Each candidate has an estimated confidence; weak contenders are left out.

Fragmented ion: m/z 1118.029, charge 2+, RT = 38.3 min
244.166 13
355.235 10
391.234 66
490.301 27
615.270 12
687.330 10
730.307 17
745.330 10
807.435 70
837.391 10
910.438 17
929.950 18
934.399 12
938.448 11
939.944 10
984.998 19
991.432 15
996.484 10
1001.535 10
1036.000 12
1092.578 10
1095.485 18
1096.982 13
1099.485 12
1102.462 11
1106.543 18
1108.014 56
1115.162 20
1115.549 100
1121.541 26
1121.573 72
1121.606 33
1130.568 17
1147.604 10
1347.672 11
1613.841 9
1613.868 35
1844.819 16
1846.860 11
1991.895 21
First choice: GAATDAQN[+0.9840]GGTENQQSTIVFPK (0.75)
Annotated peaks:
244.166 13 y2
355.235 10 ?
391.234 66 y3
490.301 27 y4
615.270 12 b7
687.330 10 ?
730.307 17 b8
745.330 10 ?
807.435 70 ?
837.391 10 ?
910.438 17 y17 2+
929.950 18 ?
934.399 12 ?
938.448 11 ?
939.944 10 ?
984.998 19 ?
991.432 15 ?
996.484 10 ?
1001.535 10 ?
1036.000 12 ?
1092.578 10 ?
1095.485 18 ?
1096.982 13 ?
1099.485 12 ?
1102.462 11 ?
1106.543 18 ?
1108.014 56 ?
1115.162 20 ?
1115.549 100 ?
1121.541 26 ?
1121.573 72 ?
1121.606 33 ?
1130.568 17 ?
1147.604 10 ?
1347.672 11 ?
1613.841 9 ?
1613.868 35 ?
1844.819 16 b19
1846.860 11 ?
1991.895 21 b20

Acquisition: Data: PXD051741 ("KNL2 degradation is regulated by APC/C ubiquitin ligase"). The material is from Arabidopsis thaliana. Conditions of this sample: extract: IgG bead affinity purification, in-gel tryptic digest. The sample was digested using trypsin. Analysis was carried out on maXis.